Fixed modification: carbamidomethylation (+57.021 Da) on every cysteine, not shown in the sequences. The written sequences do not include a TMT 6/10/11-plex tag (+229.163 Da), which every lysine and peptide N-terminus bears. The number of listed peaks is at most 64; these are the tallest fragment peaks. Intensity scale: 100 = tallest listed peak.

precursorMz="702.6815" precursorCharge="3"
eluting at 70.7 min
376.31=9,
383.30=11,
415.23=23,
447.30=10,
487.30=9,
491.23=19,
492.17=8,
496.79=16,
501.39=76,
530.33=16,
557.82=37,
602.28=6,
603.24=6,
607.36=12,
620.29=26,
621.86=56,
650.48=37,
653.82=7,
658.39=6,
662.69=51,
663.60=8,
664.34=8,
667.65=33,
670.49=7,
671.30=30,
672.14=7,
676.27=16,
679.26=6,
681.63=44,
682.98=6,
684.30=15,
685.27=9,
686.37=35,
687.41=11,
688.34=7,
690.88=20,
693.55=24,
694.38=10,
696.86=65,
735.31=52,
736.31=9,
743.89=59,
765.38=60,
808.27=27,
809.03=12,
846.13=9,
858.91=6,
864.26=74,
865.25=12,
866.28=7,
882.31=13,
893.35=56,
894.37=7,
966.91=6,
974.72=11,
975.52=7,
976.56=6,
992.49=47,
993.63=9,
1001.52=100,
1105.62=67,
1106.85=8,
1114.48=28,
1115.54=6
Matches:
* LSGYDQVLHEDETTNR | firm
Mods: only the fixed ones; Elemental formula: C86[13C]4H141N24[15N]O33; Calculated monoisotopic mass: 2105.0228 Da; Precursor mass error: -0.1 ppm; Bonds covered: 13 of 15; Protein match: Guanine nucleotide-binding protein G(o) subunit alpha (Gnao1, P18872); Species: Mus musculus; Measured neutral mass: 2105.023 Da; Termini: one end was not made by the enzyme; Order not fixed by the main ion series: S2-G3, T14-N15
Peak labels:
376.31=9 none,
383.30=11 b5++,
415.23=23 none,
447.30=10 none,
487.30=9 b3,
491.23=19 y4,
492.17=8 none,
496.79=16 none,
501.39=76 y8++,
530.33=16 none,
557.82=37 y9++,
602.28=6 y5-H2O,
603.24=6 y5-NH3,
607.36=12 y10++,
620.29=26 y5,
621.86=56 b9++,
650.48=37 b4,
653.82=7 none,
658.39=6 none,
662.69=51 none,
663.60=8 none,
664.34=8 none,
667.65=33 none,
670.49=7 none,
671.30=30 y11++,
672.14=7 none,
676.27=16 none,
679.26=6 none,
681.63=44 none,
682.98=6 none,
684.30=15 none,
685.27=9 none,
686.37=35 b10++,
687.41=11 none,
688.34=7 none,
690.88=20 none,
693.55=24 none,
694.38=10 none,
696.86=65 p-H2O+++,
735.31=52 y6,
736.31=9 y6 iso1,
743.89=59 b11++,
765.38=60 b5,
808.27=27 b12++,
809.03=12 none,
846.13=9 none,
858.91=6 b13++,
864.26=74 y7,
865.25=12 y7 iso1,
866.28=7 none,
882.31=13 y15++,
893.35=56 b6,
894.37=7 b6 iso1,
966.91=6 b15++,
974.72=11 none,
975.52=7 none,
976.56=6 none,
992.49=47 b7,
993.63=9 b7 iso1,
1001.52=100 y8,
1105.62=67 b8,
1106.85=8 none,
1114.48=28 y9,
1115.54=6 y9 iso1

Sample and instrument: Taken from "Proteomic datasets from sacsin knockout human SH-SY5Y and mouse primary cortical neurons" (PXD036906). Taxon: Mus musculus. Peptides were generated by digestion with trypsin. Acquired with CID fragmentation. Fragment tolerance: 0.5 m/z.